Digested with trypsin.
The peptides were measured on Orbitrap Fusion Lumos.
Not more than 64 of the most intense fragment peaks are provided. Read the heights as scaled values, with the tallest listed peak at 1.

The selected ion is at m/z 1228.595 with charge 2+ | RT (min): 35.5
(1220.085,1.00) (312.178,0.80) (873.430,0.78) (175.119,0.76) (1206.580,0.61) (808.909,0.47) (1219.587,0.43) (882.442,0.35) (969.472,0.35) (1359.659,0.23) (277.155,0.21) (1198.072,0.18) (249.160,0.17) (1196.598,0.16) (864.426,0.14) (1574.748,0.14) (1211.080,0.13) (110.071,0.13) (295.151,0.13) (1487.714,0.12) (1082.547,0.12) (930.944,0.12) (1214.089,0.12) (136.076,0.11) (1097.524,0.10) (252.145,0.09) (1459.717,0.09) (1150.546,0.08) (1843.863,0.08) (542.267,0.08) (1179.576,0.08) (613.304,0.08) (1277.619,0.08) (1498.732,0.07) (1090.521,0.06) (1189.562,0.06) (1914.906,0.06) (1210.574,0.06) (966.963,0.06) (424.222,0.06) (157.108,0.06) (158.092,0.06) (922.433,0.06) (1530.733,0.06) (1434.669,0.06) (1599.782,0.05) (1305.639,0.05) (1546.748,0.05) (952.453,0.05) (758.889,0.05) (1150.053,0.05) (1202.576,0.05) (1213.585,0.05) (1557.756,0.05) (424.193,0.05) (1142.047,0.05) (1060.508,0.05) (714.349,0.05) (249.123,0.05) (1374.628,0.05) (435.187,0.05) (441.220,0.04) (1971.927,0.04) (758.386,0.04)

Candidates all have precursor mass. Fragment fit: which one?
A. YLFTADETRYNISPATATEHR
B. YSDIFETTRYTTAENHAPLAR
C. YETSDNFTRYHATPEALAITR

Selected: A, YLFTADETRYNISPATATEHR. Matching b and y ions: 23 for A, 1 for B and 2 for C.

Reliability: 0.99
Peak labels:
175.12	y1
312.18	y2
441.22	y3
542.27	y4
613.30	y5
714.35	y6
882.44	y8
969.47	y9
1082.55	y10
1196.60	y11
1359.66	y12
758.39	y13^2
808.91	y14^2
873.43	y15^2
930.94	y16^2
1090.52	y19^2
277.16	b2
424.22	b3
1097.52	b9
1374.63	b11
1487.71	b12
1574.75	b13
1914.91	b17
157.11	y1-18
158.09	y1-17
295.15	y2-17
424.19	y3-17
864.43	y8-18
952.45	y9-17
1179.58	y11-17
1498.73	y13-17
1599.78	y14-17
249.16	a2
1459.72	a12
1546.75	a13
1219.59	p-18^2
1220.09	p-17^2
249.12	internal FT
435.19	internal FTAD
110.07	immonium H
136.08	immonium Y
758.89	y13^2 iso1